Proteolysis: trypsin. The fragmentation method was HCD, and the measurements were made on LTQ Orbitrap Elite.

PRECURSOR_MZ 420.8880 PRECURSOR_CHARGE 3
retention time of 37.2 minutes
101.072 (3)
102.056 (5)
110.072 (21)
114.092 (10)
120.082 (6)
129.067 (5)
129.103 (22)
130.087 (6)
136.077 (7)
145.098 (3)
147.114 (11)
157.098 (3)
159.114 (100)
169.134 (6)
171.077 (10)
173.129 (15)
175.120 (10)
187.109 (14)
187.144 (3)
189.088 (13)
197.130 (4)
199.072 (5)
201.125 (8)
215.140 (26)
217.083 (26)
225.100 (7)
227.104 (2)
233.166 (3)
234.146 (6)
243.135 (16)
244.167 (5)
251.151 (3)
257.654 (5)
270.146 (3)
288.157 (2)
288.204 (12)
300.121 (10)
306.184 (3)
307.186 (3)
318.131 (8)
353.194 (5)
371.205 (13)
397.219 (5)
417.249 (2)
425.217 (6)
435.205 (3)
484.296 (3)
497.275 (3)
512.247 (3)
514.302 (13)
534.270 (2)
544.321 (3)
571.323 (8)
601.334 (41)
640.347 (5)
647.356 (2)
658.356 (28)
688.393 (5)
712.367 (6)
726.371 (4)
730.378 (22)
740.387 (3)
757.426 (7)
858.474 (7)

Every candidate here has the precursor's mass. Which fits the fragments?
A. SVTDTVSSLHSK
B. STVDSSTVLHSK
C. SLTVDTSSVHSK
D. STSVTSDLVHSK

SVTDTVSSLHSK, labeled A. A count of matched b and y ions gives 10 for A, 7 for B, 4 for C and 4 for D.

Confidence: 0.99
Fragment matches:
- 147.114: y1
- 234.146: y2
- 371.205: y3
- 484.296: y4
- 571.323: y5
- 658.356: y6
- 757.426: y7
- 858.474: y8
- 187.109: b2
- 288.157: b3
- 129.103: y1-H2O
- 130.087: y1-NH3
- 353.194: y3-H2O
- 640.347: y6-H2O
- 270.146: b3-H2O
- 159.114: a2
- 300.121: internal TDT-H2O
- 318.131: internal TDT
- 425.217: internal SSLH
- 110.072: imm. H